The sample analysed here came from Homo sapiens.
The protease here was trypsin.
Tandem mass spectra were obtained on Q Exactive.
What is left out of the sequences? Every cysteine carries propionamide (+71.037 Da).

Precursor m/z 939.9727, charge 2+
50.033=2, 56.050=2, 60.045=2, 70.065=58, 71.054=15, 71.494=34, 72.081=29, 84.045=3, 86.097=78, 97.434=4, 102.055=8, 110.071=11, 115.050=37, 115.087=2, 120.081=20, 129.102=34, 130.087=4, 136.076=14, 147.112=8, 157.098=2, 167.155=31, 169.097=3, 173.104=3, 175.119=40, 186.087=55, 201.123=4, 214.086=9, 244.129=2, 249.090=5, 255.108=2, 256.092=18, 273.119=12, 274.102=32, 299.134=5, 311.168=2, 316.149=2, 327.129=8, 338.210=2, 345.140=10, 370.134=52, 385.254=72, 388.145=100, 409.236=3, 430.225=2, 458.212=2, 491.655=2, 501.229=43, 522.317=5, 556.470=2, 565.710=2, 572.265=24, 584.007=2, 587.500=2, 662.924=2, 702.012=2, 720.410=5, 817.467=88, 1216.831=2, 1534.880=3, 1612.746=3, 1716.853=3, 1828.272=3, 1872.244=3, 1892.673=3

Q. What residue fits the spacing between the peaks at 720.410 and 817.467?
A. The gap equals 97.057 and corresponds to proline (P), which has a residue mass of 97.053.

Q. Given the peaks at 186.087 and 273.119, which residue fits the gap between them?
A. A residue mass of 87.032, that of serine (S), matches the observed gap of 87.032.

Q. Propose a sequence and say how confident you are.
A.
  [Carbamyl]-AASDIAM[Oxidation]TELPPTHPIR	strong

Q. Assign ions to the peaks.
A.
mz,ion
175.119,y1
385.254,y3
522.317,y4
720.410,y6
817.467,y7
115.050,b1
186.087,b2
273.119,b3
388.145,b4
501.229,b5
572.265,b6
255.108,b3-H2O
370.134,b4-H2O
249.090,M[Oxidation]T internal
256.092,ASD-H2O internal
274.102,ASD internal
316.149,SDI internal
60.045,immonium S
70.065,immonium P
84.045,immonium E-H2O
86.097,immonium L/I
102.055,immonium E
110.071,immonium H

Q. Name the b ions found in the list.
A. b1, b2, b3, b4, b5 and b6.

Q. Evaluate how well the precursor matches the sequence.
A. The m/z calculates to 939.9726, so the error is +0.2 ppm.